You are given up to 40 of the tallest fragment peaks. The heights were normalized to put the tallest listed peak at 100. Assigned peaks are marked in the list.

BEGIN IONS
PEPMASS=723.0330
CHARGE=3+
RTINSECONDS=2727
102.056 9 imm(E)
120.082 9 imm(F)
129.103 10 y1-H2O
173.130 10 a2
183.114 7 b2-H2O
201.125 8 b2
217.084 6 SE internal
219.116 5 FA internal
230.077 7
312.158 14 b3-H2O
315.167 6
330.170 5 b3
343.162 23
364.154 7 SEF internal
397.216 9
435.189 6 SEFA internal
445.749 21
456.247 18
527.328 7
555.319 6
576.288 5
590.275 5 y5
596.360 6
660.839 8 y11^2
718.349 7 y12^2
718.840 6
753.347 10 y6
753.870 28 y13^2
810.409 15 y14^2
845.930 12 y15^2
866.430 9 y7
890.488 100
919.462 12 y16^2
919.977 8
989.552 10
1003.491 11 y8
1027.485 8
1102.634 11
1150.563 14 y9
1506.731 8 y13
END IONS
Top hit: LSEFAIADGIFHLYGQEEK
Estimated confidence: 99%
Precursor mass error: +6.4 ppm | Intensity explained: 48% | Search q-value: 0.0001 | Protein match: non-specific serine/threonine protein kinase (SAMN02745219_01301, A0A1M6EVT3) | Residues the ladder does not order: L1-S2, G9-I10, G15-K19

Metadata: The analysed material came from Desulfofundulus sp. TPOSR. Sample conditions: strain: TPOSR (DSM 110707); genome: GCF_011393055.1; material: cells; treatment: lactate (20 mM) as electron donor; time: mid-exponential phase. The proteins underwent trypsin digestion. The peptide ions were fragmented by HCD; the mass spectrometer was Orbitrap Exploris 480.